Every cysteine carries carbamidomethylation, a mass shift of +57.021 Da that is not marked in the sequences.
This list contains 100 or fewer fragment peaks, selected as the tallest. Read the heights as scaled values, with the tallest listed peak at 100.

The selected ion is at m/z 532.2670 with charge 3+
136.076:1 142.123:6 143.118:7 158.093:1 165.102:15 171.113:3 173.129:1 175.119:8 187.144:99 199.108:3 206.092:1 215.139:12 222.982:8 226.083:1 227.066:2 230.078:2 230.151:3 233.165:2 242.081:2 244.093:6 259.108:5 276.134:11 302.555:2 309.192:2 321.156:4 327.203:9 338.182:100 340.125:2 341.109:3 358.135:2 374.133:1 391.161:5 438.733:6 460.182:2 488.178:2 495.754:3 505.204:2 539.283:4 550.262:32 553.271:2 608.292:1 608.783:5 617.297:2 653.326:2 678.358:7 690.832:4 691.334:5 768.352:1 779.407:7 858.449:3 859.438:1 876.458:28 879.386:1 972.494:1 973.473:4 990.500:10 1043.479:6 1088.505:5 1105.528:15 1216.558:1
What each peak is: 338.182: y2, 187.144: a2, 550.262: y4, 876.458: y7, 1105.528: y9, 215.139: b2, 276.134: FQ internal, 990.500: y8, 327.203: PTK internal, 175.119: y1, 678.358: y5, 779.407: y6, 244.093: QD internal, 438.733: y7^2, 1088.505: y9-NH3, 691.334: y11^2 13C, 391.161: FQD internal, 608.783: y10-NH3^2, 539.283: PTKPD internal, 690.832: y11^2, 321.156: y2-NH3, 973.473: y8-NH3, 495.754: y8^2, 858.449: y7-H2O, 199.108: PT internal, 230.151: TK internal, 171.113: PT-CO internal, 553.271: y9^2, 358.135: QDN internal, 617.297: y10^2, 230.078: DN internal, 505.204: FQDN internal, 309.192: PTK-H2O internal, 158.093: y1-NH3, 136.076: immonium Y, 608.292: y10-H2O^2, 1216.558: y10-NH3, 859.438: y7-NH3, 972.494: y8-H2O
Putative IDs:
- TLFQDNPTKPDYR, 99%
Chemical formula: C71H107N19O23
Calculated monoisotopic mass: 1593.7787 Da
Matched intensity: 85%
Bonds covered: 10 of 12
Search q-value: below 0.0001
Organism: Cajanus cajan
Measured neutral mass: 1593.779 Da
Order not shown by the fragments: T1-L2, P10-D11

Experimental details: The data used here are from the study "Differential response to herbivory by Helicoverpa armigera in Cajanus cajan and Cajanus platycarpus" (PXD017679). Species sampled: Cajanus cajan. Recorded for this sample: material: leaf. Protease: trypsin. Instrument = Q Exactive HF.